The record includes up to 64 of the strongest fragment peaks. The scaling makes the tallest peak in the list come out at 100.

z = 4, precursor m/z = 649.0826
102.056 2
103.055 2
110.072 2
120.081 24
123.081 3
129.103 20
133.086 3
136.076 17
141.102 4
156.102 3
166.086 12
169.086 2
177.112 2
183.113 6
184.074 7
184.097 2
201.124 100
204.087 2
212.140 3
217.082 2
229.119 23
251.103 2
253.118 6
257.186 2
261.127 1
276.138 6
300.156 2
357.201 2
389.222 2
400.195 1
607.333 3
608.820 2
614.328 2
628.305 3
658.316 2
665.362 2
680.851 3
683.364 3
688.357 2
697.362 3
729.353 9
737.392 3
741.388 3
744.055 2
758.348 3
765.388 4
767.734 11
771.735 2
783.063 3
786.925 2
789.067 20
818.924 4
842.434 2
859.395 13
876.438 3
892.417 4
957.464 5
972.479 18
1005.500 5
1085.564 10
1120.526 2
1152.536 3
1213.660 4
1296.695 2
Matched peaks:
166.09 → y1
253.12 → y2
758.35 → y6
859.40 → y7
972.48 → y8
1085.56 → y9
1213.66 → y10
607.33 → y10(2+)
680.85 → y11(2+)
737.39 → y12(2+)
818.92 → y13(2+)
876.44 → y14(2+)
765.39 → y19(3+)
789.07 → y20(3+)
229.12 → b2
300.16 → b3
628.31 → b6
741.39 → b7
842.43 → b8
957.46 → b9
1120.53 → b10
1296.70 → y11-CH4SO
786.93 → y13-CH4SO(2+)
201.12 → a2
217.08 → internal-TD
251.10 → internal-YS
261.13 → internal-LM[Oxidation]
276.14 → internal-M[Oxidation]K
389.22 → internal-LM[Oxidation]K
400.20 → internal-AGRD
102.06 → E immonium
120.08 → F immonium
136.08 → Y immonium
Plausible peptides:
1. DLAGRDLTDYLM[Oxidation]KILTERGYSF 99%
Calculated monoisotopic mass: 2592.2894 Da
Precursor mass error: +4.6 ppm
Matched intensity: 72%
Backbone bonds with an ion: 15 of 21
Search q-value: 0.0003
Observed mass: 2592.301 Da

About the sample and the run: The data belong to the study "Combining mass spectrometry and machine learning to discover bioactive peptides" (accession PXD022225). Species of origin: Mus musculus. The sample: material: brain; strain: C57BL/KS; genotype: Lepr db/+; health: lean control; time: age 15 weeks. Proteolytic digestion was not part of the sample preparation. Tandem mass spectra were obtained by HCD.